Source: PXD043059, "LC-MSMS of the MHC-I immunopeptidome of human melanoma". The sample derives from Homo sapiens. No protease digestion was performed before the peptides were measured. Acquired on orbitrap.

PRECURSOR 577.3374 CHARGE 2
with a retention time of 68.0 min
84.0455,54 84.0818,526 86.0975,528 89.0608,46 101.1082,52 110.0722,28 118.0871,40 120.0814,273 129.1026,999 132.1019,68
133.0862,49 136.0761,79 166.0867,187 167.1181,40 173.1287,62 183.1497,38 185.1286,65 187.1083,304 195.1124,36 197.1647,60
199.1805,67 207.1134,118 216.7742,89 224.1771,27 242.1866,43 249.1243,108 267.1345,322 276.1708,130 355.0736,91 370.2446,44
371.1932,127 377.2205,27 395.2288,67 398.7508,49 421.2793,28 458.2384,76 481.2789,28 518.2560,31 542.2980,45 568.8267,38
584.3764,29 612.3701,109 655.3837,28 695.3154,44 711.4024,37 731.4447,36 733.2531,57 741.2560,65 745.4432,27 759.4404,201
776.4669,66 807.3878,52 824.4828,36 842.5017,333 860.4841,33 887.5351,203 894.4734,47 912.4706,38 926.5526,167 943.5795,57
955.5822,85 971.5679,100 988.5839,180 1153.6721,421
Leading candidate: KLQEIFKTF
Match confidence: 99%
Calculated monoisotopic mass: 1152.6543 Da; Matched intensity: 44%; Cleavages seen: 7 of 8
Peak labels: y1 at 166.0867; y2 at 267.1345; y3 at 395.2288; y4 at 542.2980; y5 at 655.3837; b2 at 242.1866; b3 at 370.2446; b5 at 612.3701; b6 at 759.4404; b7 at 887.5351; b8 at 988.5839; y2-H2O at 249.1243; y3-H2O at 377.2205; y7-H2O at 894.4734; b2-H2O at 224.1771; b4-H2O at 481.2789; a1 at 101.1082; a5 at 584.3764; a6 at 731.4447; precursor-NH3++ at 568.8267; internal-LQE at 371.1932; imm. E-H2O at 84.0455; imm. K-NH3 at 84.0818; imm. L/I at 86.0975; imm. F at 120.0814